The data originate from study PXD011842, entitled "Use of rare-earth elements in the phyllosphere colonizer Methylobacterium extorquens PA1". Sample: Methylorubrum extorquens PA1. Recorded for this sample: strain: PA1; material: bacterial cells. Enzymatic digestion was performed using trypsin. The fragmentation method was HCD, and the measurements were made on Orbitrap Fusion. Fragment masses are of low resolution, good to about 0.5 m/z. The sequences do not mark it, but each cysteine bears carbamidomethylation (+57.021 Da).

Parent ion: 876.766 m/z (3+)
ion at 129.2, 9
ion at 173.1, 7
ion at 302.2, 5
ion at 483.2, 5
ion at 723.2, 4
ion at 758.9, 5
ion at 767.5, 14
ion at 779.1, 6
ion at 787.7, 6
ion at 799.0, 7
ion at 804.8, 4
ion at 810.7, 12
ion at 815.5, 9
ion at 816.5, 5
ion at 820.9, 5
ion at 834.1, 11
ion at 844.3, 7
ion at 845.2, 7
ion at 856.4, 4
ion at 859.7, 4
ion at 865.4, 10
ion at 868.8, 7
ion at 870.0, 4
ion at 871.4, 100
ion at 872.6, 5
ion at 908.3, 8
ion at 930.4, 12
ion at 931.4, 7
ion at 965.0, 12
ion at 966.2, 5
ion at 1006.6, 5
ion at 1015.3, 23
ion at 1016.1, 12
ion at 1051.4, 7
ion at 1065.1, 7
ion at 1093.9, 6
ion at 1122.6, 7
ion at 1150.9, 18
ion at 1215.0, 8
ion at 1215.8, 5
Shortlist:
1. EAEGNVTLKIEEAADKDSFYVSGR | 90%
Modifications: none
Formula: C113H178N30O42
Theoretical neutral mass: 2627.2715 Da
Explained intensity: 32%
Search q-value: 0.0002
Protein: Large ribosomal subunit assembly factor BipA (typA, A0A1S1P7R4)
Protein positions: 337-360
Measured neutral mass: 2627.276 Da
Peak annotations: a2 = 173.1 | b5-H2O = 483.2 | y13 2+ = 723.2 | y21 3+ = 767.5 | y14 2+ = 787.7 | y7 = 815.5 | y7 13C = 816.5 | y23 3+ = 834.1 | y16 2+ = 908.3 | y8 = 930.4 | y8 13C = 931.4 | y17 2+ = 965.0 | y18 2+ = 1015.3 | y22 2+ = 1215.0